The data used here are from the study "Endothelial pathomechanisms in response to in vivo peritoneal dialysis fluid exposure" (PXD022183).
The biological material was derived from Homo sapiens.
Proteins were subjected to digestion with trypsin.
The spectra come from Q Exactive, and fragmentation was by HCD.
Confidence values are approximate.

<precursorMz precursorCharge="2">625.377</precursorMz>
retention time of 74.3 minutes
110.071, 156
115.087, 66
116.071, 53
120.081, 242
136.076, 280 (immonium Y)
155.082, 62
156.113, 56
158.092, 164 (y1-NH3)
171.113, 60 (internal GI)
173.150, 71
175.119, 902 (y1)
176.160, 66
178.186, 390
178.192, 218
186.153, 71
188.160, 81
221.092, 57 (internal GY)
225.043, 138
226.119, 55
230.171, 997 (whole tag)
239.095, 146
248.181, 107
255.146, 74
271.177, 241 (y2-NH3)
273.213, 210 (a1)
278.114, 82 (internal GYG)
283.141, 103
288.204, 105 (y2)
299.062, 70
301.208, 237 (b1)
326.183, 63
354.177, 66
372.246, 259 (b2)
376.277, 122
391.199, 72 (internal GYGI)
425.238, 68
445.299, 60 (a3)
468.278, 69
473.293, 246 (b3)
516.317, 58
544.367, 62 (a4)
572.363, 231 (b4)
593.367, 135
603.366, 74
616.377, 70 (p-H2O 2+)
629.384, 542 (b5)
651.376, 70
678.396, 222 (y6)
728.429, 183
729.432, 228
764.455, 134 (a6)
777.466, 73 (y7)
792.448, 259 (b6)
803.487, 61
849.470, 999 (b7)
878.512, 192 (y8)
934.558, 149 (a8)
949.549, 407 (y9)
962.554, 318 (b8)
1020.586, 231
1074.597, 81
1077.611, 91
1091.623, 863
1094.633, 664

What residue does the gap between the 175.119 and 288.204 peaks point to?
For a gap of 113.085, the match is leucine or isoleucine (L/I), with residue mass 113.084.

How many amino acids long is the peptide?
10 residues.

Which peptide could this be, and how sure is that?
- [+229.1629]-AATVGYGILR (confidence 99%)

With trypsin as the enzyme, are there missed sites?
The peptide contains none.

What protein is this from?
Isoaspartyl peptidase/L-asparaginase (ASRGL1, Q7L266), residues 30 to 39.